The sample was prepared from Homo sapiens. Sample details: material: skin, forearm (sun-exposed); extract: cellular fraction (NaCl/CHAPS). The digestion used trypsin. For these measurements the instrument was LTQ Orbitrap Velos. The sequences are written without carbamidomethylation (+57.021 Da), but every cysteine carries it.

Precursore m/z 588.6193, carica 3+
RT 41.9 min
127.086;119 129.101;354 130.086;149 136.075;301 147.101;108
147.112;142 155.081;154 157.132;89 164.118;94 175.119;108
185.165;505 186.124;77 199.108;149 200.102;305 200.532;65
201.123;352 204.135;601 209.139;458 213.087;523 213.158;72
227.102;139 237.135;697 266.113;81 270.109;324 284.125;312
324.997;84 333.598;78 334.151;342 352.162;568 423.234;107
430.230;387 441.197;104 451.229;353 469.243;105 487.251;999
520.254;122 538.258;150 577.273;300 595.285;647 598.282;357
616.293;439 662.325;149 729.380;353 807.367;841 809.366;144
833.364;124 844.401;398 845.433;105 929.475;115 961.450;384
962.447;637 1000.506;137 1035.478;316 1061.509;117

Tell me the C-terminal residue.
Lysine, i.e. K.

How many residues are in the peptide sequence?
A total of 17 residues.

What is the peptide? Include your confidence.
HVDVSGPDIDIEGPEGK (99%)

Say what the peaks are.
- 487.25: y5
- 807.37: b8
- 237.14: b2
- 595.29: b6
- 204.14: y2
- 352.16: b3
- 213.09: internal PD
- 209.14: a2
- 616.29: y6
- 844.40: y8
- 430.23: y4
- 598.28: y6-18
- 129.10: y1-18
- 729.38: y7
- 451.23: b4
- 334.15: b3-18
- 270.11: internal GPD
- 1035.48: b10
- 284.13: internal EGP
- 577.27: b6-18
- 155.08: internal GP
- 538.26: b5
- 130.09: y1-17
- 199.11: internal PE-28
- 809.37: b16^2
- 147.11: y1
- 227.10: internal PE
- 520.25: b5-18
- 127.09: internal GP-28
- 423.23: a4
- 469.24: y5-18
- 441.20: internal PDID
- 266.11: internal EGP-18
- 186.12: y2-18

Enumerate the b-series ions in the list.
b2, b3, b4, b5, b6, b8, b10 and b16.

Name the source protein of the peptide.
Neuroblast differentiation-associated protein AHNAK (AHNAK, Q09666), residues 2419 to 2435.